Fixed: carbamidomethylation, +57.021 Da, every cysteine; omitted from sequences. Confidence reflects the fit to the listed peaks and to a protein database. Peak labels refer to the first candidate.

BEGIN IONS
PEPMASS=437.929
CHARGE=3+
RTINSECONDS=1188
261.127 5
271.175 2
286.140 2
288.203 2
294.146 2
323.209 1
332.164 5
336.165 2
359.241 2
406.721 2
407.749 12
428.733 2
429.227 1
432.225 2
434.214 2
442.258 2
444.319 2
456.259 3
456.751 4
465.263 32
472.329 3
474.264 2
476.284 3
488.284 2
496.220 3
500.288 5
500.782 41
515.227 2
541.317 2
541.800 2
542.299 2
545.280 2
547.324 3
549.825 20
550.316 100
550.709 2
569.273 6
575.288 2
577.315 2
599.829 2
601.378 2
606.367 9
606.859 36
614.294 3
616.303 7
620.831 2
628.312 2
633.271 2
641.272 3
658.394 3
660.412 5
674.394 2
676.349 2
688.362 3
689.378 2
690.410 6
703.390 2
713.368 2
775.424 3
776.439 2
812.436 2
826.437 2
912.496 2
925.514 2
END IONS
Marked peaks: 271.175 = y_2-NH3, 286.140 = int(VAN[Deamidated]), 288.203 = y_2, 359.241 = y_3, 407.749 = y_7 2+, 456.259 = y_8-H2O 2+, 456.751 = y_8-NH3 2+, 465.263 = y_8 2+, 472.329 = y_4, 500.782 = y_9 2+, 541.317 = y_10-H2O 2+, 541.800 = y_10-NH3 2+, 542.299 = y_10-NH3 2+ isotope, 550.316 = y_10 2+, 606.859 = y_11 2+, 658.394 = y_6, 912.496 = y_8-NH3
Peptide call: VLVAN[Deamidated]RGEIAIR (0.99)
PTMs: deamidation on N5
Elemental formula: C57H102N18O17
Theoretical neutral mass: 1310.7670 Da
Matched intensity: 63%
Bond coverage: 9 of 11
Order taken from the database: G7-E8, I11-R12

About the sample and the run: The sample was prepared from Myxococcus xanthus DK 1622. Conditions of this sample: strain: DK1622 background; material: cells. The proteins were cleaved with trypsin. Peptides were fragmented with HCD and the spectra were recorded on Orbitrap Exploris 480.